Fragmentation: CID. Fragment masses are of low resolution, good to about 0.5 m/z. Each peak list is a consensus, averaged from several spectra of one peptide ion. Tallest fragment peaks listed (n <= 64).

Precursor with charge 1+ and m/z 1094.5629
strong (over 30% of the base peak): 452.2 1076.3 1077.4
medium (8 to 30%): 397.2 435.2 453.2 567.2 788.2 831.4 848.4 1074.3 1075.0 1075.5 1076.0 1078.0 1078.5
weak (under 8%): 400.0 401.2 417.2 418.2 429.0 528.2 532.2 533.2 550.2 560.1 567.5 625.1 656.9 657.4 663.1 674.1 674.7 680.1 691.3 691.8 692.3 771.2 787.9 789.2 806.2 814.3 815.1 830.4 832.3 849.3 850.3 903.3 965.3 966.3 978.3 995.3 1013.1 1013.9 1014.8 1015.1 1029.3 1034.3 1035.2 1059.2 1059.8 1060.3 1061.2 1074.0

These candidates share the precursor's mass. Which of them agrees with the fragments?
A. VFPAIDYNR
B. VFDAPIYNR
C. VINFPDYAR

The answer is VFPAIDYNR, option A. A count of matched b and y ions gives 7 for A, 4 for B and 2 for C.

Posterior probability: 0.99
Peak labels:
| m/z | ion |
|---|---|
| 452.2 | y3 |
| 567.2 | y4 |
| 848.4 | y7 |
| 435.2 | y3-NH3 |
| 831.4 | y7-NH3 |
| 397.2 | b4-H2O |
| 788.2 | b7-H2O |
| 1076.3 | p-H2O |
| 1077.4 | p-NH3 |
| 453.2 | y3 13C |
| 789.2 | b7-H2O 13C |
| 832.3 | y7-NH3 13C |
| 849.3 | y7 13C |